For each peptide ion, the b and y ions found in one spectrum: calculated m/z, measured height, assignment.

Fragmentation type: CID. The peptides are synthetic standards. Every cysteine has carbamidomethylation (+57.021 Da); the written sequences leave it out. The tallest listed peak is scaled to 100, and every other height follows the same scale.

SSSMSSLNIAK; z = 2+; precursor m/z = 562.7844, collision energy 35
BEGIN PEAKS
175.0713 9 <b2>
218.1499 20 <y2>
262.1034 9 <b3>
331.2340 11 <y3>
366.7162 3 <y7++>
393.1439 13 <b4>
432.2364 1 <y8++>
445.2769 34 <y4>
475.7524 39 <y9++>
480.1759 10 <b5>
519.2684 7 <y10++>
558.3610 3 <y5>
567.2079 1 <b6>
645.3930 42 <y6>
680.2920 10 <b7>
732.4250 100 <y7>
794.3349 6 <b8>
863.4655 36 <y8>
907.4189 28 <b9>
950.4976 51 <y9>
978.4561 18 <b10>
1037.5295 1 <y10>
END PEAKS

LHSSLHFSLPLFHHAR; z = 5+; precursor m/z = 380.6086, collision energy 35
BEGIN PEAKS
126.0788 1 <b2++>
128.4099 1 <y3+++>
174.0961 1 <y4+++>
175.1190 1 <y1>
192.1111 2 <y3++>
213.1108 1 <b4++>
223.1190 1 <y5+++>
246.1561 1 <y2>
251.1503 2 <b2>
260.6406 5 <y4++>
260.8136 5 <y6+++>
293.1646 100 <y7+++>
303.8241 31 <b8+++>
330.8593 1 <y8+++>
334.1748 45 <y5++>
338.1823 1 <b3>
341.5188 1 <b9+++>
373.8697 3 <b10+++>
383.2150 1 <y3>
390.7168 16 <y6++>
408.8927 1 <y10+++>
411.7165 3 <b7++>
425.2143 1 <b4>
439.2432 67 <y7++>
454.5790 1 <y11+++>
455.2325 65 <b8++>
460.5872 1 <b12+++>
492.2737 1 <y12+++>
506.2735 1 <b13+++>
511.7745 78 <b9++>
520.2739 2 <y4>
521.2844 1 <y13+++>
538.2984 1 <b5>
539.3013 1 <y9++>
551.9598 1 <b14+++>
560.3009 10 <b10++>
575.6389 1 <b15+++>
616.8430 1 <b11++>
667.3423 1 <y5>
675.3573 1 <b6>
681.3649 1 <y11++>
690.3771 1 <b12++>
780.4264 1 <y6>
781.4230 1 <y13++>
822.4257 1 <b7>
862.9547 1 <b15++>
893.4684 1 <y15++>
909.4577 1 <b8>
1022.5418 1 <b9>
END PEAKS

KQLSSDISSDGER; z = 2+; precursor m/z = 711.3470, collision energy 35
BEGIN PEAKS
257.1608 6 <b2>
304.1616 1 <y2>
325.6407 1 <y6++>
330.1716 1 <b6++>
361.1830 67 <y3>
370.2449 9 <b3>
382.1827 2 <y7++>
430.2296 1 <b8++>
457.2769 6 <b4>
476.2100 9 <y4>
483.2122 1 <y9++>
531.2591 3 <b10++>
544.3090 6 <b5>
559.7698 1 <b11++>
563.2420 16 <y5>
583.2702 3 <y11++>
624.2911 3 <b12++>
647.2995 21 <y12++>
650.2740 63 <y6>
659.3359 40 <b6>
763.3581 70 <y7>
772.4199 17 <b7>
859.4520 6 <b8>
878.3850 28 <y8>
946.4840 5 <b9>
965.4171 37 <y9>
1052.4491 96 <y10>
1061.5110 71 <b10>
1118.5323 1 <b11>
1165.5331 100 <y11>
1247.5750 7 <b12>
1293.5917 32 <y12>
END PEAKS

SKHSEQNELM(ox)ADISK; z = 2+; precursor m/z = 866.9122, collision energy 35
BEGIN PEAKS
347.2289 8 <y3>
353.1932 1 <b3>
397.2098 1 <y7++>
406.1883 1 <b7++>
440.2252 2 <b4>
461.7311 1 <y8++>
462.2558 4 <y4>
527.2516 1 <b9++>
533.2930 7 <y5>
569.2678 6 <b5>
582.7819 1 <y10++>
600.7693 2 <b10++>
636.2879 2 <b11++>
647.3032 1 <y11++>
680.3284 6 <y6>
690.8192 1 <y12++>
693.8013 11 <b12++>
697.3264 4 <b6>
750.3434 31 <b13++>
759.3486 100 <y13++>
793.4124 16 <y7>
793.8594 16 <b14++>
811.3693 4 <b7>
823.3961 7 <y14++>
922.4550 5 <y8>
940.4119 6 <b8>
1036.4979 8 <y9>
1053.4960 7 <b9>
1164.5565 7 <y10>
1200.5314 5 <b10>
1271.5685 4 <b11>
1293.5991 6 <y11>
1380.6311 18 <y12>
1386.5955 12 <b12>
1499.6794 8 <b13>
1517.6901 3 <y13>
1586.7115 1 <b14>
END PEAKS

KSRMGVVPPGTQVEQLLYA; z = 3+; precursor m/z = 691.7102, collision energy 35
BEGIN PEAKS
216.1343 1 <b2>
252.1416 1 <b4++>
253.1183 5 <y2>
330.1865 1 <b6++>
366.2024 3 <y3>
372.2354 1 <b3>
379.7207 7 <b7++>
428.2471 2 <b8++>
476.7735 2 <b9++>
479.2864 3 <y4>
503.2759 2 <b4>
505.2842 2 <b10++>
560.2973 3 <b5>
659.3657 7 <b6>
669.3715 18 <b13++>
733.8928 2 <b14++>
736.3876 1 <y6>
758.4341 3 <b7>
835.4560 2 <y7>
854.4642 19 <b16++>
855.4869 5 <b8>
911.0062 100 <b17++>
929.4982 5 <y17++>
952.5397 2 <b9>
963.5146 4 <y8>
973.0142 9 <y18++>
992.5378 13 <b18++>
1009.5612 2 <b10>
1064.5623 2 <y9>
1110.6088 1 <b11>
1121.5837 1 <y10>
1218.6365 1 <y11>
1238.6674 1 <b12>
1315.6892 2 <y12>
1337.7358 1 <b13>
END PEAKS